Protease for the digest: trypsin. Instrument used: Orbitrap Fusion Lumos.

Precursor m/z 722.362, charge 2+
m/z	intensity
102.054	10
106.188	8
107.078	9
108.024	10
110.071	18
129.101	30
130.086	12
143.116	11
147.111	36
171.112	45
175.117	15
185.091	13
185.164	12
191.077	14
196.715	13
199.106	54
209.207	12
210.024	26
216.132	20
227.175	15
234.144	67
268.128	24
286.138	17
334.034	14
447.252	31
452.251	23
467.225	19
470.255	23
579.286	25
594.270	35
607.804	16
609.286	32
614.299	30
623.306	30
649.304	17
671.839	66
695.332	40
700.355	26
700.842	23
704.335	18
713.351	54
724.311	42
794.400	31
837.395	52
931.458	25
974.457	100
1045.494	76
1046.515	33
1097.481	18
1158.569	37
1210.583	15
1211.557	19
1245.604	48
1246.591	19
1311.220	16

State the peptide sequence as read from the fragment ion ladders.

For the precursor at m/z 722.362 in charge state 2+, the neutral mass is 1442.709 Da.

y series, C-terminal residue first, counted from water plus a proton (19.018):
y1 147.111: +128.093 = K
y2 234.144: +87.033 = S
y(n) 609.286: +375.142 = an unassigned stretch
y(n) 724.311: +115.025 = D
y(n) 837.395: +113.084 = L/I
y(n) 974.457: +137.062 = H
y(n) 1045.494: +71.037 = A
y(n) 1158.569: +113.075 = L/I
y(n) 1245.604: +87.035 = S
Between the last y ion and the whole peptide (MH+): 198.11 = possibly P + T (order not shown)

b series, N-terminal residue first, counted from a proton (1.007):
b2 199.106: +198.099 = possibly P + T (order not shown)
b3 286.138: +87.032 = S
b5 470.255: +184.117 = possibly A + L/I (order not shown)
b(n) 1097.481: +627.226 = an unassigned stretch
End of the b ladder to MH+ - H2O: 328.23 = an unassigned stretch

The complement of y 609.286 lies 262.04 from b 1097.481: possibly C(+58.01) + T, or D + M(+15.99) (order not shown)
The complement of y 234.144 lies 113.10 from b 1097.481: L/I

The steps fix {198.099}SLAHLD{262.04}LSK, where a mass stands for residues that they leave open. L is written for L/I.

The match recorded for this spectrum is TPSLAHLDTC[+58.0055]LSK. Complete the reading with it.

- TP: calculated 198.100, observed 198.099
- TC[+58.0055]: calculated 262.062, observed 262.04
Its calculated mass is 1442.708 Da, and the precursor gives 1442.709.

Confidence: very strong, 99%
Assignments: 110.071 is H immonium, 129.101 is y1-H2O, 130.086 is y1-NH3, 147.111 is y1, 171.112 is a2, 185.091 is internal PS, 199.106 is b2, 216.132 is y2-H2O, 234.144 is y2, 268.128 is b3-H2O, 286.138 is b3, 452.251 is b5-H2O, 470.255 is b5, 609.286 is y5, 614.299 is y11-H2O++, 623.306 is y11++, 649.304 is b12++, 671.839 is y12++, 713.351 is precursor-H2O++, 724.311 is y6, 837.395 is y7, 974.457 is y8, 1045.494 is y9, 1097.481 is b10, 1158.569 is y10, 1245.604 is y11